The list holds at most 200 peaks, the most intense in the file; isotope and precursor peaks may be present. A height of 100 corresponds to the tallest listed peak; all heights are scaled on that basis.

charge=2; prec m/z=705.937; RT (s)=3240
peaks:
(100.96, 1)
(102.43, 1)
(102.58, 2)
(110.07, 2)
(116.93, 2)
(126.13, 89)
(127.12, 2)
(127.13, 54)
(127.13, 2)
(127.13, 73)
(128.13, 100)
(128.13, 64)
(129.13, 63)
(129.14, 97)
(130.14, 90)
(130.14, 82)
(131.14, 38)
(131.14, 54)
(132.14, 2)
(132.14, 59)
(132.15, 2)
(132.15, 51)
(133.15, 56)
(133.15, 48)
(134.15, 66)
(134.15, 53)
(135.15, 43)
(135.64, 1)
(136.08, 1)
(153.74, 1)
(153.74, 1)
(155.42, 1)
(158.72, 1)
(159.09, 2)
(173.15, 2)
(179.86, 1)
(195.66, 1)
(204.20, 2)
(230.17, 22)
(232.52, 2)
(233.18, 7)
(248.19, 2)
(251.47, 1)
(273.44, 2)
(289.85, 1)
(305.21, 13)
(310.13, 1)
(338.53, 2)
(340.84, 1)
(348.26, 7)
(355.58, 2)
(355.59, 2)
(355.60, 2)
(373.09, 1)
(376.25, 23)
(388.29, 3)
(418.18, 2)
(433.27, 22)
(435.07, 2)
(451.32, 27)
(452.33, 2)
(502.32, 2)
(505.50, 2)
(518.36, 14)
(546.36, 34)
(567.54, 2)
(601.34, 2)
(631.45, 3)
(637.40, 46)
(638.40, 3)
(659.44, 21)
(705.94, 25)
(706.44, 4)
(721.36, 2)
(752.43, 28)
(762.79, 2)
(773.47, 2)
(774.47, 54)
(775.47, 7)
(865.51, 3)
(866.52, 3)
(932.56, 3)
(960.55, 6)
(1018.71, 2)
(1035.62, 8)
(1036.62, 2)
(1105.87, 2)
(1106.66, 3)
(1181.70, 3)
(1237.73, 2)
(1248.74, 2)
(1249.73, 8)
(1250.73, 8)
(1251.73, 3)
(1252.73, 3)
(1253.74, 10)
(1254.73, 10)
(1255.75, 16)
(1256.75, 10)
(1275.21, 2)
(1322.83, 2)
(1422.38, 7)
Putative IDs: {"(+304.21)-AGLIDWK(+304.21)": "99%"}
Elemental formula: C54[13C]14H109N11[15N]4O16
Monoisotopic mass: 1409.8528 Da
Explained intensity: 89%
Bond coverage: 6 of 6
Source protein: Periplakin (Ppl, Q9R269)
Measured neutral mass: 1409.859 Da
Order not fixed by the main ion series: none
Matched peaks: 451.32 y1, 637.40 y2, 752.43 y3, 865.51 y4, 1035.62 y6, 376.25 b1, 433.27 b2, 546.36 b3, 659.44 b4, 774.47 b5, 960.55 b6, 348.26 a1, 518.36 a3, 631.45 a4, 932.56 a6, 705.94 precursor^2+, 159.09 Imm-W, 305.21 tag ion, 126.13 reporter, 127.12 reporter, 127.13 reporter, 127.13 reporter, 127.13 reporter, 128.13 reporter, 128.13 reporter, 129.13 reporter, 129.14 reporter, 130.14 reporter, 130.14 reporter, 131.14 reporter, 131.14 reporter, 132.14 reporter, 132.14 reporter, 132.15 reporter, 132.15 reporter, 133.15 reporter, 133.15 reporter, 134.15 reporter, 134.15 reporter, 135.15 reporter, 452.33 y1 isotope, 638.40 y2 isotope, 706.44 precursor^2+ isotope, 775.47 b5 isotope, 866.52 y4 isotope, 1036.62 y6 isotope

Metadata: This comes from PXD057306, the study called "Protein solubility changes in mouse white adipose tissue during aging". Origin (species): Mus musculus. The study examines how protein solubility (the insoluble proteome) changes in mouse white adipose tissue with aging. Soluble and insoluble tissue fractions were labeled with 18-plex TMT, pooled into one mix, and analyzed as a series of basic pH reverse phase fractions. Recorded for this sample: run type: fraction series; material: white adipose tissue; fraction: basic pH reverse phase fraction 40. The enzyme used for digestion was trypsin. Instrument = Q Exactive HF; fragmentation = HCD.